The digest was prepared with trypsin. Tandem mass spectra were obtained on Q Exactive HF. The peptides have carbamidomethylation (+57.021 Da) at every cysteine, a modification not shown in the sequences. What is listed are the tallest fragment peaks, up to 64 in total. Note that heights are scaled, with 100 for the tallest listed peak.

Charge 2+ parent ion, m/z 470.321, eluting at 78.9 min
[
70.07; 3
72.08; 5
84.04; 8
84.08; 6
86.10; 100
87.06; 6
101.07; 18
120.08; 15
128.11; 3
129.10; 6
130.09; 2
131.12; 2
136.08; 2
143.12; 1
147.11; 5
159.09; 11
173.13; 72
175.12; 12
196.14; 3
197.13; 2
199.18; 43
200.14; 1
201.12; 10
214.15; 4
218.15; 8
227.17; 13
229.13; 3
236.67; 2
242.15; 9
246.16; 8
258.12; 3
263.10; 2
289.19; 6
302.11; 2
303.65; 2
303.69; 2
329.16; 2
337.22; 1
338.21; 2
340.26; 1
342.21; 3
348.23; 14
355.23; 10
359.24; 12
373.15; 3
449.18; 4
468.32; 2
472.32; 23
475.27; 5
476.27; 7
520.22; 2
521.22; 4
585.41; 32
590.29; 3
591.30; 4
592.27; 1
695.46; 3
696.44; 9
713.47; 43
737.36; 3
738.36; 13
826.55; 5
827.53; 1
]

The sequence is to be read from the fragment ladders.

The precursor is at m/z 470.321, its charge is 2+, and its neutral mass is 938.627 Da.

Reading from the C-terminal end, the y series starts at water plus a proton (19.018):
y1 175.12: +156.10 = R
y2 246.16: +71.04 = A
y3 359.24: +113.08 = L/I
y4 472.32: +113.08 = L/I
y5 585.41: +113.09 = L/I
y6 713.47: +128.06 = Q
y7 826.55: +113.08 = L/I
Interval from the last y ion to the full peptide (MH+): 113.08 = L/I

For the b series, read from the N-terminus and start from a proton (1.007):
b2 227.17: +226.16 = a gap consistent with L/I + L/I
b3 355.23: +128.06 = Q
b4 468.32: +113.09 = L/I

We match the spectrum to LLQLLLAR, calculated mass 938.628 Da. Caveat: nothing in these steps tells L from I.

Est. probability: 0.99
What each peak is:
m/z 84.04: Imm-Q-NH3
m/z 86.10: Imm-L/I
m/z 101.07: Imm-Q
m/z 175.12: y1
m/z 199.18: a2
m/z 214.15: int LQ-CO
m/z 227.17: b2
m/z 229.13: y2-NH3
m/z 236.67: y4^2+
m/z 242.15: int LQ
m/z 246.16: y2
m/z 337.22: b3-H2O
m/z 338.21: b3-NH3
m/z 340.26: int LLL
m/z 342.21: y3-NH3
m/z 355.23: b3
m/z 359.24: y3
m/z 468.32: b4
m/z 472.32: y4
m/z 585.41: y5
m/z 696.44: y6-NH3
m/z 713.47: y6
m/z 826.55: y7
Likely co-fragmented peptide: SLFDWAAK, charge 2, m/z 469.24; its peaks: y1 147.11, b2 201.12, y2 218.15, y3 289.19, y4 475.27, y5 590.29, y6 737.36